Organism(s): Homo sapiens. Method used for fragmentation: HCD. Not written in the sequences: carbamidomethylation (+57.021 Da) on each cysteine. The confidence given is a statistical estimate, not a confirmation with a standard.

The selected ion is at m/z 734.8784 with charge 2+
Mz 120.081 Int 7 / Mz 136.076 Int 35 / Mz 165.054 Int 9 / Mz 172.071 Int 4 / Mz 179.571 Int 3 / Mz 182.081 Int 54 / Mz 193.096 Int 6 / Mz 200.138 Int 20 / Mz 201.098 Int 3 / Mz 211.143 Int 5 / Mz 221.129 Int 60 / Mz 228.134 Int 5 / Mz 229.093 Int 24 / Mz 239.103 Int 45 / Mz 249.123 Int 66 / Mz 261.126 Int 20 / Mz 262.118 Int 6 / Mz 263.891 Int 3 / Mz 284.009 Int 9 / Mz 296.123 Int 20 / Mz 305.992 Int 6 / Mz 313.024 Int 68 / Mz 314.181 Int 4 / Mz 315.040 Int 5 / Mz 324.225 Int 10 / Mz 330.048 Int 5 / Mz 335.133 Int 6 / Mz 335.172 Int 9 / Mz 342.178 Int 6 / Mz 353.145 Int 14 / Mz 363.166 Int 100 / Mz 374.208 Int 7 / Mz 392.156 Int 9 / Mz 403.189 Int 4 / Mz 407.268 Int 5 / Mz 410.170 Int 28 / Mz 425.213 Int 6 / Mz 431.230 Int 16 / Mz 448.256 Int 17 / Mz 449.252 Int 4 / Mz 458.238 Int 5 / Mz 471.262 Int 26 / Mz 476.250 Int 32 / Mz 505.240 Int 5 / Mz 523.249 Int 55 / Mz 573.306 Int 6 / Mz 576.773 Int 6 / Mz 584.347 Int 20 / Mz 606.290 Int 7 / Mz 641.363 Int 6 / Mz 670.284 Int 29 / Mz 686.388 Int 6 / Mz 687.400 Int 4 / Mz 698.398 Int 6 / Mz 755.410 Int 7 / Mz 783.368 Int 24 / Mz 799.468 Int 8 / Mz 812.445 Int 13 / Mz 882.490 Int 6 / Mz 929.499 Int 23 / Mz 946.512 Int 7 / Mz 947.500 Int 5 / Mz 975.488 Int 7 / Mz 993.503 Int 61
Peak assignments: 120.081 [immonium F]; 136.076 [immonium Y]; 172.071 [internal GGG]; 182.081 [y1]; 200.138 [internal NL-CO]; 211.143 [internal LP]; 221.129 [a2]; 228.134 [internal NL]; 229.093 [internal GGGG]; 239.103 [y2]; 249.123 [b2]; 261.126 [internal LM[Oxidation]]; 262.118 [internal FN]; 296.123 [y3]; 324.225 [internal LPL]; 335.133 [y4-H2O]; 335.172 [a3]; 353.145 [y4]; 363.166 [b3]; 374.208 [internal LLM[Oxidation]]; 410.170 [y5]; 431.230 [internal LM[Oxidation]LG]; 448.256 [a4]; 458.238 [b4-H2O]; 471.262 [internal PLLM[Oxidation]]; 476.250 [b4]; 523.249 [y6]; 573.306 [b5]; 584.347 [internal PLLM[Oxidation]L]; 606.290 [y7-CH4SO]; 670.284 [y7]; 686.388 [b6]; 783.368 [y8]; 799.468 [b7]; 946.512 [b8]; 993.503 [y10]
Candidates, best first:
1) TFNLPLLM[Oxidation]LGGGGY, 99%
PTMs: oxidation on M8
Formula: C68H105N15O19S
Theoretical neutral mass: 1467.7432 Da
Error: -0.6 ppm
Protein: Histone deacetylase 2 (HDAC2, Q92769)
Residues: 291-304
Taxon: Homo sapiens
Residues the ladder does not order: T1-F2